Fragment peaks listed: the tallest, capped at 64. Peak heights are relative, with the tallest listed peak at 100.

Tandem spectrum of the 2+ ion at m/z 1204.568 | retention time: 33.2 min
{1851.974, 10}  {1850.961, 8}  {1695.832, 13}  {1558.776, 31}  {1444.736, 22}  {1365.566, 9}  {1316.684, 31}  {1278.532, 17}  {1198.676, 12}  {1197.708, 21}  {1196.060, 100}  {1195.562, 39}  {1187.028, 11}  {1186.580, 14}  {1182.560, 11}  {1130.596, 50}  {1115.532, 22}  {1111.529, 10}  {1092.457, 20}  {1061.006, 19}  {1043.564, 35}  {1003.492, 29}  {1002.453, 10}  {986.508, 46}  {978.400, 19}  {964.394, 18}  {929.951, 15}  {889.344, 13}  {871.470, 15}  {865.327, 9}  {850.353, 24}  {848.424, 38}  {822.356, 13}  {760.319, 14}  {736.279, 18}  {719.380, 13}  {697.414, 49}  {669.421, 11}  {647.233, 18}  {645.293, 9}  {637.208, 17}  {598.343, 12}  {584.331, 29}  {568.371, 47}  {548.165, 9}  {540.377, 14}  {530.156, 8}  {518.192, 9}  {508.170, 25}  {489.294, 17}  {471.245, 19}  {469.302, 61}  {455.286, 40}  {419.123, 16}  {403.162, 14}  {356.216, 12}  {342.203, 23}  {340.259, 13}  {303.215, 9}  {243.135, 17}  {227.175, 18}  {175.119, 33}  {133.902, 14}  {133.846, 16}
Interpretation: WTDFYHNQWSGPGLTEWKR
Conf.: very strong
Formula: C113H150N30O30
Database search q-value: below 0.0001
Protein: Beta-agarase (Celly_0445, F0R9F8)
Residues: 92-110
Order taken from the database: G11-P12, G13-L14, T15-E16
Labelled peaks:
{1851.974, 10} [?]  {1850.961, 8} [?]  {1695.832, 13} [y14]  {1558.776, 31} [y13]  {1444.736, 22} [y12]  {1365.566, 9} [b10]  {1316.684, 31} [y11]  {1278.532, 17} [b9]  {1198.676, 12} [?]  {1197.708, 21} [?]  {1196.060, 100} [prec-NH3^2]  {1195.562, 39} [prec-H2O^2]  {1187.028, 11} [?]  {1186.580, 14} [?]  {1182.560, 11} [?]  {1130.596, 50} [y10]  {1115.532, 22} [?]  {1111.529, 10} [y18^2]  {1092.457, 20} [b8]  {1061.006, 19} [y17^2]  {1043.564, 35} [y9]  {1003.492, 29} [y16^2]  {1002.453, 10} [?]  {986.508, 46} [?]  {978.400, 19} [?]  {964.394, 18} [b7]  {929.951, 15} [y15^2]  {889.344, 13} [?]  {871.470, 15} [y7-H2O]  {865.327, 9} [?]  {850.353, 24} [b6]  {848.424, 38} [y14^2]  {822.356, 13} [a6]  {760.319, 14} [b12^2]  {736.279, 18} [?]  {719.380, 13} [y5]  {697.414, 49} [?]  {669.421, 11} [?]  {647.233, 18} [?]  {645.293, 9} [?]  {637.208, 17} [?]  {598.343, 12} [?]  {584.331, 29} [?]  {568.371, 47} [?]  {548.165, 9} [?]  {540.377, 14} [?]  {530.156, 8} [?]  {518.192, 9} [?]  {508.170, 25} [?]  {489.294, 17} [y3]  {471.245, 19} [?]  {469.302, 61} [?]  {455.286, 40} [?]  {419.123, 16} [?]  {403.162, 14} [b3]  {356.216, 12} [?]  {342.203, 23} [?]  {340.259, 13} [?]  {303.215, 9} [y2]  {243.135, 17} [?]  {227.175, 18} [?]  {175.119, 33} [y1]  {133.902, 14} [?]  {133.846, 16} [?]

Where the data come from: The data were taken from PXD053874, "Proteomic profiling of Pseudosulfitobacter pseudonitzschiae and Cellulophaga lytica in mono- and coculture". The study's record names Cellulophaga lytica and Pseudosulfitobacter pseudonitzschiae. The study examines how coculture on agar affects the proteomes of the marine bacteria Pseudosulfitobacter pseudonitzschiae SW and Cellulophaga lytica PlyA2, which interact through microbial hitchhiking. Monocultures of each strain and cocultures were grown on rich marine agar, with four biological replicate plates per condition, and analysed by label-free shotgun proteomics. Experimental condition: material: cells from agar colonies; medium: RMAR agar (1.2% agar). The enzyme used for digestion was trypsin. Fragment spectra were generated by HCD and measured on Orbitrap Exploris 480.